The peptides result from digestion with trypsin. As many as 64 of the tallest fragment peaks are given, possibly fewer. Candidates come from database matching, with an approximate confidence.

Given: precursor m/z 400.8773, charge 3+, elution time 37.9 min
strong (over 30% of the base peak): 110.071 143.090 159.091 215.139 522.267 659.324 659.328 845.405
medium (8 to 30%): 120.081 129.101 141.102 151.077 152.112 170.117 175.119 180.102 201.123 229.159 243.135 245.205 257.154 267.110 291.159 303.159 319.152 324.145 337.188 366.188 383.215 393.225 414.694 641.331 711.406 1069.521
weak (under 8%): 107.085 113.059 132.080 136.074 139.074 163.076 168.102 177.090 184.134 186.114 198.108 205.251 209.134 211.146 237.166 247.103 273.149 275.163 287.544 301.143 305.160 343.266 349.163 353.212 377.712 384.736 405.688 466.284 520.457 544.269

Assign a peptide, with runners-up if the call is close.
LELWHEAFR - 99%

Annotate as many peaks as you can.
175.119 = y_1; 393.225 = y_3; 522.267 = y_4; 659.324 = y_5; 845.405 = y_6; 544.269 = y_8^2+; 243.135 = b_2; 305.160 = y_2-NH3; 414.694 = y_6-NH3^2+; 1069.521 = y_8-H2O; 215.139 = a_2; 267.110 = internal HE; 324.145 = internal WH; 110.071 = imm(H); 120.081 = imm(F); 159.091 = imm(W)

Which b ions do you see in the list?
b2.

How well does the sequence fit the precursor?
The deviation from the calculated m/z of 400.8769 is +1.1 ppm.